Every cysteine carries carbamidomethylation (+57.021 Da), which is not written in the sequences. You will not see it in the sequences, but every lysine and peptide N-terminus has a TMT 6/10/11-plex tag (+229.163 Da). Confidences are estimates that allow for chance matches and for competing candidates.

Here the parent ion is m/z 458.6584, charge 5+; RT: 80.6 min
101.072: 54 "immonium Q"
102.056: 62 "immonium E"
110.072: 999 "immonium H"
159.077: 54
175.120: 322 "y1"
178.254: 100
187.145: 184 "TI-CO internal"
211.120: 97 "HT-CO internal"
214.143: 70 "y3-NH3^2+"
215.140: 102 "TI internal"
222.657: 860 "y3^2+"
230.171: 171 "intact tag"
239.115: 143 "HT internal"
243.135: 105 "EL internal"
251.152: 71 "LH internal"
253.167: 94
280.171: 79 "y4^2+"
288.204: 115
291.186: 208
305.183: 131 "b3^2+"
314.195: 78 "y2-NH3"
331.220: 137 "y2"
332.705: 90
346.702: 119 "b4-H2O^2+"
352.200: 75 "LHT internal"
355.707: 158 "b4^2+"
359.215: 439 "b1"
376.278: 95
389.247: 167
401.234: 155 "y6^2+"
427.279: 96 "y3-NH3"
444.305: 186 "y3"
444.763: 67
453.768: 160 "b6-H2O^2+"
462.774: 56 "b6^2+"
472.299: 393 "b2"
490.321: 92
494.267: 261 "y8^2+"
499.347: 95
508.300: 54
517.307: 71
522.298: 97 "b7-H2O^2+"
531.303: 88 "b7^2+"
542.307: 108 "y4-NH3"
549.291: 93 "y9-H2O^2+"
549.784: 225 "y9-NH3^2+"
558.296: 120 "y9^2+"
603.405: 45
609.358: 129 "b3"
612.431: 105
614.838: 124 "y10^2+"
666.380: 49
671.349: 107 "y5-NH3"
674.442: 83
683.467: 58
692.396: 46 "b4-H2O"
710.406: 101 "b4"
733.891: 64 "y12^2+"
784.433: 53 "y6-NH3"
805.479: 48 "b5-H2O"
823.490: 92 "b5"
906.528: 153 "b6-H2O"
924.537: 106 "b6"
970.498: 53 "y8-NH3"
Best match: ELHTITHLQGELEDLRR, probability 0.99
PTMs: only the fixed ones | Formula: C96[13C]4H166N29[15N]O31 | Error: +5.1 ppm | Bond coverage: 14 of 16 | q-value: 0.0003 | Protein match: DNA repair protein RecN (Dhaf_3483, B8FQ40) | Position in protein: 334-350 | Taxon: Desulfitobacterium hafniense | Measured neutral mass: 2288.256 Da

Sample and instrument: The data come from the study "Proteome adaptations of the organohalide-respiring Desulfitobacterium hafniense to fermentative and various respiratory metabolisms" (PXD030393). The sample was obtained from Desulfitobacterium hafniense DCB-2. Experimental condition: strain: DCB-2; material: cells; extract: OFF-Gel peptide fraction; fraction: 05. The digest was prepared with trypsin. Precursors were fragmented using HCD; instrument: Orbitrap Fusion Lumos.